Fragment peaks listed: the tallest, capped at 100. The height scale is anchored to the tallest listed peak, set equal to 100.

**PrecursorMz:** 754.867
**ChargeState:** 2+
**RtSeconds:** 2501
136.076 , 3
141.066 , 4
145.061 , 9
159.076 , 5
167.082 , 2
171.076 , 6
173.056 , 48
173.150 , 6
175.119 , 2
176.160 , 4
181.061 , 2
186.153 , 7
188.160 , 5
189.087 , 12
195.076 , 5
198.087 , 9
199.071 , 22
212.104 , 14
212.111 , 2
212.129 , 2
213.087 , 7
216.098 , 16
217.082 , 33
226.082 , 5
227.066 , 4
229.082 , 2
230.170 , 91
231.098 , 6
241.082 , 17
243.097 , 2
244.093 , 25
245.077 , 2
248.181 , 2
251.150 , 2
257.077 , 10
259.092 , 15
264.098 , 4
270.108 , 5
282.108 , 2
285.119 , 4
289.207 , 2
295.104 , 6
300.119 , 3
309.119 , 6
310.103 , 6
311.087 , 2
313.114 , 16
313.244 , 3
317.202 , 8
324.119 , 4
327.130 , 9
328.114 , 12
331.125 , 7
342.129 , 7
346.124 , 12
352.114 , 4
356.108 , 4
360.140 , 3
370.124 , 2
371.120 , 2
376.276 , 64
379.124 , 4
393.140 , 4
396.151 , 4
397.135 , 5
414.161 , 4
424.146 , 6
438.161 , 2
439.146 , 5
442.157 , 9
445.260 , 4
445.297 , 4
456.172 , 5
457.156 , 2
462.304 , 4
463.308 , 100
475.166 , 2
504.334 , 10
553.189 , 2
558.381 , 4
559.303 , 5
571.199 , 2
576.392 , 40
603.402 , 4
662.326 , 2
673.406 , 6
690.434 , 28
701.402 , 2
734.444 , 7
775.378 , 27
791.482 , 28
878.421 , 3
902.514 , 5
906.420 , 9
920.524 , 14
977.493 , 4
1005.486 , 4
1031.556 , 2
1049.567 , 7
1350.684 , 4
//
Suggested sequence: DGASEEETNLSK(tmt)
How sure: confident
Modifications: a TMT 6/10/11-plex tag on K12; Cleavages seen: 10 of 11; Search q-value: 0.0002; Protein's organism: Mus musculus; Observed mass: 1507.719 Da; Residues whose order the peaks leave open: D1-G2
Peak labels:
y1: 376.276
y2: 463.308
y3: 576.392
y4: 690.434
y5: 791.482
y6: 920.524
y7: 1049.567
b2: 173.056
b3: 244.093
b4: 331.125
y2-H2O: 445.297
y3-H2O: 558.381
y4-NH3: 673.406
y6-H2O: 902.514
y7-H2O: 1031.556
b3-H2O: 226.082
b4-H2O: 313.114
b5-H2O: 442.157
b6-H2O: 571.199
a2: 145.061
a3: 216.098
internal-AS-H2O: 141.066
internal-AS: 159.076
internal-SE-CO: 189.087
internal-SE-H2O: 199.071
internal-ET-H2O: 213.087
internal-SE: 217.082
internal-ET: 231.098
internal-EE-H2O: 241.082
internal-EE: 259.092
internal-SEE-H2O: 328.114
internal-EET-H2O: 342.129
internal-SEE: 346.124
internal-EET: 360.140
internal-SEEE: 475.166
cleaved tag: 230.170

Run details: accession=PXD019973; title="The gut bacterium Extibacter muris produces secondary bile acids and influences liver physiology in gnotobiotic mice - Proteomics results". Organism: Mus musculus. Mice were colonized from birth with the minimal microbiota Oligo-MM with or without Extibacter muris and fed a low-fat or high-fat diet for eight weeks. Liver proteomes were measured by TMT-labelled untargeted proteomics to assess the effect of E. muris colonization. Recorded for this sample: material: liver. Cleavage enzyme: trypsin. MS used: Q Exactive HF.